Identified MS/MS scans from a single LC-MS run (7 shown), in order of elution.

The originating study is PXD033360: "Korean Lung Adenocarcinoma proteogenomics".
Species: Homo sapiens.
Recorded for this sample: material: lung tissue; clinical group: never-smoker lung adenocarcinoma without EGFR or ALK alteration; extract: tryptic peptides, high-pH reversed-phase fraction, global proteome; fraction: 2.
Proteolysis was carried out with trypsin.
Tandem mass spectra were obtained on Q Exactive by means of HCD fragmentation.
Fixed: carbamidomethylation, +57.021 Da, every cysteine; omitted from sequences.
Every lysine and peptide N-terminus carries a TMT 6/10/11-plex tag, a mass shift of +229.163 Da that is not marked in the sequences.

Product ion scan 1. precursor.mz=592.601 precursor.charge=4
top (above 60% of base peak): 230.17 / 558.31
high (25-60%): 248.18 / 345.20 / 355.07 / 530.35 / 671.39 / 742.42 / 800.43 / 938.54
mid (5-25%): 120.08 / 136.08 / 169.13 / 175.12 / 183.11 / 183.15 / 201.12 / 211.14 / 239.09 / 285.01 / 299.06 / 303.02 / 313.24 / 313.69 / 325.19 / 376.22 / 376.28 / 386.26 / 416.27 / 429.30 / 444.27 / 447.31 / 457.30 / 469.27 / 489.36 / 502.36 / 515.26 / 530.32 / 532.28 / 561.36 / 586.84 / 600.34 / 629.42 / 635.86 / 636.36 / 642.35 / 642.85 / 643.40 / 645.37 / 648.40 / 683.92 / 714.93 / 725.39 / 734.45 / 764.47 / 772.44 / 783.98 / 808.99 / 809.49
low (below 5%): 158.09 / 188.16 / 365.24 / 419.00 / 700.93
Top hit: DVNLEVTAKPVPLNSGVR via the M+1 peak
Confidence: confident
Competing matches: n/a
Modified residues: only the fixed ones
Chemical formula: C99[13C]8H182N26[15N]2O31
Intensity explained: 67%
Species: Homo sapiens
Neutral mass: 2366.375 Da (M+1 peak)
Peak labels:
* 175.12 = y1
* 532.28 = y5
* 645.37 = y6
* 742.42 = y7
* 938.54 = y9
* 648.40 = y10 2+
* 683.92 = y11 2+
* 734.45 = y12 2+
* 783.98 = y13 2+
* 345.20 = b1
* 444.27 = b2
* 558.31 = b3
* 671.39 = b4
* 800.43 = b5
* 714.93 = b9 2+
* 158.09 = y1-NH3
* 515.26 = y5-NH3
* 725.39 = y7-NH3
* 416.27 = a2
* 530.32 = a3
* 643.40 = a4
* 772.44 = a5
* 183.11 = internal-VT-H2O
* 183.15 = internal-PL-CO
* 201.12 = internal-VT
* 211.14 = internal-PL
* 325.19 = internal-PLN
* 429.30 = internal-AK
* 530.35 = internal-TAK
* 629.42 = internal-VTAK
* 230.17 = tag ion

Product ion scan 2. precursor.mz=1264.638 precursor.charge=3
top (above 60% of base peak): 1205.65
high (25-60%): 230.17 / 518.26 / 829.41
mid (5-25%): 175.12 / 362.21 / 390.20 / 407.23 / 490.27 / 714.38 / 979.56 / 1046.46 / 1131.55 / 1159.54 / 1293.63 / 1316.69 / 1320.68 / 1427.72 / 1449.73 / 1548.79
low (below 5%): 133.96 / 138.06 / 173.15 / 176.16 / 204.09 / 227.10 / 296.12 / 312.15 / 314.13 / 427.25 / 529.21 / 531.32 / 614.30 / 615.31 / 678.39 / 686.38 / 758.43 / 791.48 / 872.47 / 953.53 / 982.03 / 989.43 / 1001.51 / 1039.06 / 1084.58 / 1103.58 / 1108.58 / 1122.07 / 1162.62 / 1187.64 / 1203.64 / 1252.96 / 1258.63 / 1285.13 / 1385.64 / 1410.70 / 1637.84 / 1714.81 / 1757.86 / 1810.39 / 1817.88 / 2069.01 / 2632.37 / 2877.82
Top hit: CQPVDCGIPESIENGKVEDPESTLFGSVIR via the M+1 peak
Confidence: confident
Competing matches: n/a
Modified residues: only the fixed ones
Chemical formula: C157[13C]8H266N40[15N]2O55S2
Intensity explained: 84%
Species: Homo sapiens
Neutral mass: 3790.892 Da (M+1 peak)
Peak labels:
* 175.12 = y1
* 531.32 = y5
* 678.39 = y6
* 791.48 = y7
* 979.56 = y9
* 1205.65 = y11
* 1320.68 = y12
* 1449.73 = y13
* 1548.79 = y14
* 953.53 = y15 2+
* 982.03 = y16 2+
* 1039.06 = y17 2+
* 1103.58 = y18 2+
* 1203.64 = y20 2+
* 2632.37 = y22
* 1316.69 = y22 2+
* 390.20 = b1
* 518.26 = b2
* 615.31 = b3
* 714.38 = b4
* 829.41 = b5
* 989.43 = b6
* 1046.46 = b7
* 1159.54 = b8
* 1385.64 = b10
* 1714.81 = b13
* 1122.07 = b16 2+
* 1293.63 = b19 2+
* 1187.64 = y11-H2O
* 1285.13 = b19-NH3 2+
* 362.21 = a1
* 490.27 = a2
* 686.38 = a4
* 1131.55 = a8
* 1258.63 = p-NH3 3+
* 227.10 = internal-PE
* 296.12 = internal-PES-H2O
* 312.15 = internal-PVD
* 314.13 = internal-PES
* 529.21 = internal-PVDCG
* 230.17 = tag ion

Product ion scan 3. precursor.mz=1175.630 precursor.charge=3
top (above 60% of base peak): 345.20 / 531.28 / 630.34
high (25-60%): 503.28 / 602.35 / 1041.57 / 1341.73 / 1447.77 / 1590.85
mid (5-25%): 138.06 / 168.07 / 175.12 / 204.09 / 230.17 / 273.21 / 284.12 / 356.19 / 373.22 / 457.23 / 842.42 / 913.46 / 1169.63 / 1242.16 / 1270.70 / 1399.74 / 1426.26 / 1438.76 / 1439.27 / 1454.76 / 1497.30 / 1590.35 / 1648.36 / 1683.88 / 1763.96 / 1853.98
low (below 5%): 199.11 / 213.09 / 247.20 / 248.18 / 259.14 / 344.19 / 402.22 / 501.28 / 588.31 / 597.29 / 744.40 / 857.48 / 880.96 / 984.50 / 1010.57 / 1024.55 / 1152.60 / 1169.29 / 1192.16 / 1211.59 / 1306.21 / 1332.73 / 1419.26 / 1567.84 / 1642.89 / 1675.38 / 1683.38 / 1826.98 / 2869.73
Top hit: DWVPDAAGTSLYVRPVLIGNEPSLGVSQPTR via the M+1 peak
Confidence: confident
Competing matches: n/a
Modified residues: only the fixed ones
Chemical formula: C155[13C]4H252N41[15N]O48
Intensity explained: 86%
Species: Homo sapiens
Neutral mass: 3523.868 Da (M+1 peak)
Peak labels:
* 175.12 = y1
* 373.22 = y3
* 501.28 = y4
* 588.31 = y5
* 344.19 = y6 2+
* 744.40 = y7
* 857.48 = y8
* 1041.57 = y10
* 1454.76 = y14
* 1567.84 = y15
* 1763.96 = y17
* 1270.70 = y24 2+
* 1306.21 = y25 2+
* 1341.73 = y26 2+
* 1447.77 = y28 2+
* 1497.30 = y29 2+
* 1590.35 = y30 2+
* 345.20 = b1
* 531.28 = b2
* 630.34 = b3
* 842.42 = b5
* 913.46 = b6
* 984.50 = b7
* 880.96 = b14 2+
* 1242.16 = b21 2+
* 1419.26 = b25 2+
* 1675.38 = b30 2+
* 259.14 = y2-NH3
* 356.19 = y3-NH3
* 1024.55 = y10-NH3
* 1152.60 = y11-H2O
* 1332.73 = y26-H2O 2+
* 1438.76 = y28-H2O 2+
* 1439.27 = y28-NH3 2+
* 1211.59 = b10-H2O
* 503.28 = a2
* 602.35 = a3
* 1169.29 = p-H2O 3+
* 1169.63 = p-NH3 3+
* 199.11 = internal-PT
* 213.09 = internal-PD
* 284.12 = internal-PDA
* 230.17 = tag ion
* 1590.85 = y30 2+ iso1

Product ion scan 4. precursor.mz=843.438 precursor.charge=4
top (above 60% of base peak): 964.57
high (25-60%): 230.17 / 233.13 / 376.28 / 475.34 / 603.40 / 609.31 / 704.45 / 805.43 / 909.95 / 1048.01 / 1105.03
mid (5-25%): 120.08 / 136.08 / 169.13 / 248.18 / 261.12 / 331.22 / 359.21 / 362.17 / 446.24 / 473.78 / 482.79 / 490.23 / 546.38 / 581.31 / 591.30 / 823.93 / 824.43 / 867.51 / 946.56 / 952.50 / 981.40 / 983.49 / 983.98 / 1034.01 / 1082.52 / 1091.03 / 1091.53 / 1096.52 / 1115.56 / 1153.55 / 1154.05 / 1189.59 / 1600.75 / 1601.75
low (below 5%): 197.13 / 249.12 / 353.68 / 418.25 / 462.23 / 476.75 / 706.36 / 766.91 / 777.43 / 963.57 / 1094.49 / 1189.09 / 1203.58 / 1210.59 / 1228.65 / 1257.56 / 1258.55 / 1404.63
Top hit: ESYPVFYLFRDGDFENPVPYTGAVK via the M+2 peak
Confidence: confident
Competing matches: n/a
Modified residues: only the fixed ones
Chemical formula: C154[13C]8H232N32[15N]2O44
Intensity explained: 86%
Species: Homo sapiens
Neutral mass: 3369.723 Da (M+2 peak)
Peak labels:
* 376.28 = y1
* 475.34 = y2
* 546.38 = y3
* 603.40 = y4
* 704.45 = y5
* 867.51 = y6
* 964.57 = y7
* 482.79 = y7 2+
* 359.21 = b1
* 446.24 = b2
* 609.31 = b3
* 706.36 = b4
* 805.43 = b5
* 952.50 = b6
* 1115.56 = b7
* 1228.65 = b8
* 823.93 = b11 2+
* 909.95 = b13 2+
* 983.49 = b14 2+
* 1048.01 = b15 2+
* 1105.03 = b16 2+
* 1153.55 = b17 2+
* 946.56 = y7-H2O
* 473.78 = y7-H2O 2+
* 766.91 = y12-H2O 2+
* 824.43 = y13-H2O 2+
* 591.30 = b3-H2O
* 1096.52 = b16-NH3 2+
* 331.22 = a1
* 418.25 = a2
* 581.31 = a3
* 777.43 = a5
* 169.13 = internal-PV-CO
* 197.13 = internal-PV
* 233.13 = internal-YP-CO
* 261.12 = internal-YP
* 362.17 = internal-PYT
* 490.23 = internal-PYTGA
* 120.08 = immonium F
* 136.08 = immonium Y
* 230.17 = tag ion
* 983.98 = b14 2+ iso1
* 1154.05 = b17 2+ iso1

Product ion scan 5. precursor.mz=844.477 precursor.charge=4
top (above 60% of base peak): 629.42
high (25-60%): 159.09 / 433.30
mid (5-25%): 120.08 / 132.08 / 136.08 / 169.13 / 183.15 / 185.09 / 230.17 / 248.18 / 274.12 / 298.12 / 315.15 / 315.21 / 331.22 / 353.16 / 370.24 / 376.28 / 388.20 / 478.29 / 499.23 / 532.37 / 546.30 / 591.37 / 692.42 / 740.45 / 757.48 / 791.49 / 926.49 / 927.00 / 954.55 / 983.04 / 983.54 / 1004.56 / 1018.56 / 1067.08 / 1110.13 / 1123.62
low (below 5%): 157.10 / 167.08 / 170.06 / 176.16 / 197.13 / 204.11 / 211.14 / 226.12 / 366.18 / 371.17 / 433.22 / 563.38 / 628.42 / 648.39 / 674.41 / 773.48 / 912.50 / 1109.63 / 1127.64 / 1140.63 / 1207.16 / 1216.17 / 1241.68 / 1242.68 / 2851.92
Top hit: TFLTVYWTPERVELAPLPSWQPVGK via the M+2 peak
Confidence: confident
Competing matches: n/a
Modified residues: only the fixed ones
Chemical formula: C156[13C]8H248N34[15N]2O40
Intensity explained: 87%
Species: Homo sapiens
Neutral mass: 3373.879 Da (M+2 peak)
Peak labels:
* 376.28 = y1
* 433.30 = y2
* 532.37 = y3
* 629.42 = y4
* 315.21 = y4 2+
* 757.48 = y5
* 1127.64 = y8
* 331.22 = b1
* 478.29 = b2
* 591.37 = b3
* 692.42 = b4
* 791.49 = b5
* 954.55 = b6
* 1140.63 = b7
* 1241.68 = b8
* 926.49 = b13 2+
* 983.04 = b14 2+
* 1018.56 = b15 2+
* 1067.08 = b16 2+
* 1123.62 = b17 2+
* 740.45 = y5-NH3
* 1109.63 = y8-H2O
* 674.41 = b4-H2O
* 773.48 = b5-H2O
* 1207.16 = b19-NH3 2+
* 563.38 = a3
* 157.10 = internal-VG
* 167.08 = internal-PS-H2O
* 169.13 = internal-PV-CO
* 183.15 = internal-PL-CO
* 185.09 = internal-PS
* 197.13 = internal-PV
* 211.14 = internal-PL
* 226.12 = internal-QP
* 274.12 = internal-SW
* 315.15 = internal-WQ
* 353.16 = internal-PSW-H2O
* 371.17 = internal-PSW
* 499.23 = internal-PSWQ
* 120.08 = immonium F
* 136.08 = immonium Y
* 159.09 = immonium W
* 230.17 = tag ion
* 927.00 = b13 2+ iso1
* 983.54 = b14 2+ iso1
* 1242.68 = b8 iso1

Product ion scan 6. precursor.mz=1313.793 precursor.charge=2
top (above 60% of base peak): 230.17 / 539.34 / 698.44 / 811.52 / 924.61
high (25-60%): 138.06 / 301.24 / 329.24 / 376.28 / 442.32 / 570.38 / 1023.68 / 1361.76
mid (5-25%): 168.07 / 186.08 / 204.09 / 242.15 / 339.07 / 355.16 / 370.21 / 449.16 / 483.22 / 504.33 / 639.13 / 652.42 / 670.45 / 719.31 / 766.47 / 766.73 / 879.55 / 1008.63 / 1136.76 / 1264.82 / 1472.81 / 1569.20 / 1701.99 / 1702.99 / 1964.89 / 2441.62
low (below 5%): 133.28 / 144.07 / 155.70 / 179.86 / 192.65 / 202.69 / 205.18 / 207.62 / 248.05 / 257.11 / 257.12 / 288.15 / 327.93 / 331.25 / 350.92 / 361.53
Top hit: VLQQLLVLQPEQQLNIYK via the M+1 peak
Confidence: confident
Competing matches: n/a
Modified residues: only the fixed ones
Chemical formula: C116[13C]8H207N27[15N]2O32
Intensity explained: 79%
Species: Homo sapiens
Neutral mass: 2625.571 Da (M+1 peak)
Peak labels:
* 376.28 = y1
* 539.34 = y2
* 652.42 = y3
* 766.47 = y4
* 879.55 = y5
* 1361.76 = y9
* 1701.99 = y12
* 329.24 = b1
* 442.32 = b2
* 570.38 = b3
* 698.44 = b4
* 811.52 = b5
* 924.61 = b6
* 1023.68 = b7
* 1136.76 = b8
* 1264.82 = b9
* 1472.81 = y10-NH3
* 301.24 = a1
* 670.45 = a4
* 242.15 = internal-LQ
* 257.12 = internal-QQ
* 355.16 = internal-QPE
* 370.21 = internal-LQQ
* 483.22 = internal-QPEQ
* 230.17 = tag ion
* 1702.99 = y12 iso1

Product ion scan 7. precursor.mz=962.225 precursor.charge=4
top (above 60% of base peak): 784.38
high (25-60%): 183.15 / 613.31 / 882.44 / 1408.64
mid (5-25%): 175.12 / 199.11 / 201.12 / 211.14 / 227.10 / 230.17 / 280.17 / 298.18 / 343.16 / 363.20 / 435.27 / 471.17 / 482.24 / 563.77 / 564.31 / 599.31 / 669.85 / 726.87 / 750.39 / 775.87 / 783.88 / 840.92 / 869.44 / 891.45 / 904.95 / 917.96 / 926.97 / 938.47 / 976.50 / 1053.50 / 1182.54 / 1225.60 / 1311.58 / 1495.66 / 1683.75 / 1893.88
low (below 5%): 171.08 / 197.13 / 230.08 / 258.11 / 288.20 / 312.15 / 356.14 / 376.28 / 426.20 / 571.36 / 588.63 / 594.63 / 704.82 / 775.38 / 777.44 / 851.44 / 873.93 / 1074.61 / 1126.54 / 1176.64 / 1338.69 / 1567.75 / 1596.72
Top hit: EGREFDYVINDLTAVPISTSPEEDSTWEFLR via the M+1 peak
Confidence: confident
Competing matches: n/a
Modified residues: only the fixed ones
Chemical formula: C169[13C]4H259N40[15N]O58
Intensity explained: 89%
Species: Homo sapiens
Neutral mass: 3844.871 Da (M+1 peak)
Peak labels:
* 175.12 = y1
* 288.20 = y2
* 435.27 = y3
* 564.31 = y4
* 750.39 = y5
* 851.44 = y6
* 938.47 = y7
* 1053.50 = y8
* 1182.54 = y9
* 1311.58 = y10
* 1408.64 = y11
* 704.82 = y11 2+
* 1495.66 = y12
* 1596.72 = y13
* 1683.75 = y14
* 1893.88 = y16
* 482.24 = b6 2+
* 1126.54 = b7
* 563.77 = b7 2+
* 1225.60 = b8
* 613.31 = b8 2+
* 1338.69 = b9
* 669.85 = b9 2+
* 726.87 = b10 2+
* 1567.75 = b11
* 784.38 = b11 2+
* 840.92 = b12 2+
* 891.45 = b13 2+
* 926.97 = b14 2+
* 976.50 = b15 2+
* 775.38 = b11-H2O 2+
* 775.87 = b11-NH3 2+
* 882.44 = b13-H2O 2+
* 917.96 = b14-H2O 2+
* 183.15 = internal-PI-CO
* 197.13 = internal-VP
* 199.11 = internal-PE-CO
* 201.12 = internal-IS
* 211.14 = internal-PI
* 227.10 = internal-PE
* 230.08 = internal-ND
* 280.17 = internal-PIS-H2O
* 298.18 = internal-PIS
* 343.16 = internal-IND
* 356.14 = internal-PEE
* 471.17 = internal-PEED
* 230.17 = tag ion